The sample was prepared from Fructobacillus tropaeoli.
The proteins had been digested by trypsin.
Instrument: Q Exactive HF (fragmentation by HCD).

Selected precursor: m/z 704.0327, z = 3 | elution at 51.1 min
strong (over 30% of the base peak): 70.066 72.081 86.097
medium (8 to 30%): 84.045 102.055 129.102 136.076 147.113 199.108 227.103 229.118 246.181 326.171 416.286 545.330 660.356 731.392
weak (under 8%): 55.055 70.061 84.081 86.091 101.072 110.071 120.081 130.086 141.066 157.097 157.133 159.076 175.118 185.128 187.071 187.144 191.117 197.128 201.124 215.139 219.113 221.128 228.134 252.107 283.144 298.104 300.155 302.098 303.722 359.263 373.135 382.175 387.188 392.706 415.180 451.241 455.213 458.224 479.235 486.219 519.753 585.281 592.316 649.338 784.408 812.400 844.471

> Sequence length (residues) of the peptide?
Its length is 19 residues.

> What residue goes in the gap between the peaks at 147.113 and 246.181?
The gap comes to 99.068. The residue that fits is valine (V), residue mass 99.068.

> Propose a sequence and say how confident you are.
VQNHLGYPEVELADEGLVK (99%)

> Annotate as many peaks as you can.
147.113,y(1)
246.181,y(2)
359.263,y(3)
416.286,y(4)
545.330,y(5)
660.356,y(6)
731.392,y(7)
844.471,y(8)
228.134,b(2)
479.235,b(4)
592.316,b(5)
649.338,b(6)
812.400,b(7)
519.753,b(9)(2+)
129.102,y(1)-H2O
130.086,y(1)-NH3
451.241,a(4)
784.408,a(7)
157.133,int(LA-CO)
159.076,int(AD-CO)
185.128,int(LA)
187.071,int(AD)
199.108,int(PE-CO)
201.124,int(EV-CO)
227.103,int(PE)
229.118,int(EV)
252.107,int(NH)
300.155,int(LAD)
302.098,int(DEG)
326.171,int(PEV)
373.135,int(ADEG)
415.180,int(DEGL)
455.213,int(PEVE)
70.066,P immonium
72.081,V immonium
84.045,E-H2O immonium
84.081,K-NH3 immonium
86.097,L/I immonium
101.072,Q immonium
102.055,E immonium
110.071,H immonium
136.076,Y immonium

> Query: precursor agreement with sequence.
Error in ppm: +1.0 (calculated m/z 704.0320).